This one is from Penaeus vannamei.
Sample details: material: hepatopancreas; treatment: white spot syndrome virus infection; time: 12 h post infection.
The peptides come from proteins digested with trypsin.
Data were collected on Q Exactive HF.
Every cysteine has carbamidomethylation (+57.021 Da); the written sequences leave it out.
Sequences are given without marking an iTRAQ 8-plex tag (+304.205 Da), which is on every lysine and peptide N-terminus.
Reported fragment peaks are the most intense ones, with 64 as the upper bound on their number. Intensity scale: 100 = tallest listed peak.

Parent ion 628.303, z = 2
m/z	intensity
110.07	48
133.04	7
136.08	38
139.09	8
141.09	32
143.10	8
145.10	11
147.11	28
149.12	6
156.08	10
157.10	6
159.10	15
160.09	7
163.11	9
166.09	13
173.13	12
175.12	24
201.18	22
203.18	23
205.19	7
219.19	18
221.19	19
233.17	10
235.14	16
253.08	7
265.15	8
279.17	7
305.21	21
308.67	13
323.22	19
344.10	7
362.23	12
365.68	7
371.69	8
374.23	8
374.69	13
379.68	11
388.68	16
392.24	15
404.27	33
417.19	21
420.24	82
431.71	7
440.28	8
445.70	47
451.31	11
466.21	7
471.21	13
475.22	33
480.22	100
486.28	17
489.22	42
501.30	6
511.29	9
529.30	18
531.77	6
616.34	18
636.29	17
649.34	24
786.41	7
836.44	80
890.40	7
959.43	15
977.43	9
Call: SHSCGGSIF (prob. 99%)
Modified residues: only the fixed ones | Elemental formula: C46[13C]7H82N15[15N]O17S | Theoretical neutral mass: 1254.5970 Da | Explained intensity: 32% | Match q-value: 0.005 | Protein's organism: Penaeus vannamei | Order not fixed by the main ion series: S3-C4
Assigned peaks:
166.09	y1
279.17	y2
392.24	b1
529.30	b2
388.68	b4 2+
417.19	b5 2+
890.40	b6
445.70	b6 2+
977.43	b7
489.22	b7 2+
511.29	b2-H2O
379.68	b4-H2O 2+
959.43	b7-H2O
480.22	b7-H2O 2+
501.30	a2
110.07	immonium H
133.04	immonium C(cam)